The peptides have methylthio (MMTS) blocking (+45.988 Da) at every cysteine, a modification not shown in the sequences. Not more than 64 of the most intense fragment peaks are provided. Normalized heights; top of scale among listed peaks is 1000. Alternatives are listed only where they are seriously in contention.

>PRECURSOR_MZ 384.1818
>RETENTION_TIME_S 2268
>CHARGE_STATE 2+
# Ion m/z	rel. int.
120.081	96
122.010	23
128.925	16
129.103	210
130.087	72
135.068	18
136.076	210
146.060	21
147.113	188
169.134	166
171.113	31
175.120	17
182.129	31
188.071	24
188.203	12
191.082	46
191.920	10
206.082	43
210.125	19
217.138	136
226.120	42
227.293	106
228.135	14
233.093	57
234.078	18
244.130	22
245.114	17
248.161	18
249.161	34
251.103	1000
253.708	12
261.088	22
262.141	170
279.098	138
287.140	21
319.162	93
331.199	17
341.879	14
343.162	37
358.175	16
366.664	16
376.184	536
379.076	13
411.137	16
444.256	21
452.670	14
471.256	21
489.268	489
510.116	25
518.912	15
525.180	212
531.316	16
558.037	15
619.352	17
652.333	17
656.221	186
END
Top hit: DYLGGDK
Conf.: high, 99%
Mods: none
Calculated monoisotopic mass: 766.3497 Da
Mass error: -0.9 ppm
Matched intensity: 68%
Bonds covered: 6 of 6
Residues whose order the peaks leave open: none
Fragment annotation: 147.113 is y1, 262.141 is y2, 319.162 is y3, 376.184 is y4, 489.268 is y5, 652.333 is y6, 279.098 is b2, 129.103 is y1-H2O, 130.087 is y1-NH3, 244.130 is y2-H2O, 245.114 is y2-NH3, 358.175 is y4-H2O, 471.256 is y5-H2O, 261.088 is b2-H2O, 251.103 is a2, 171.113 is int. LG, 228.135 is int. LGG, 343.162 is int. LGGD, 136.076 is immonium Y

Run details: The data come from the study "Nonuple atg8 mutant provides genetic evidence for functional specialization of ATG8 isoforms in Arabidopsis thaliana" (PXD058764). Sample species: Arabidopsis thaliana. The sample: strain: Col-0; material: seedlings, 7-day-old; extract: streptavidin pull-down of biotinylated proteins, on-bead trypsin digest. The protein sample was treated with trypsin for digestion. The mass spectrometer used was Orbitrap Exploris 480, with HCD as the fragmentation method.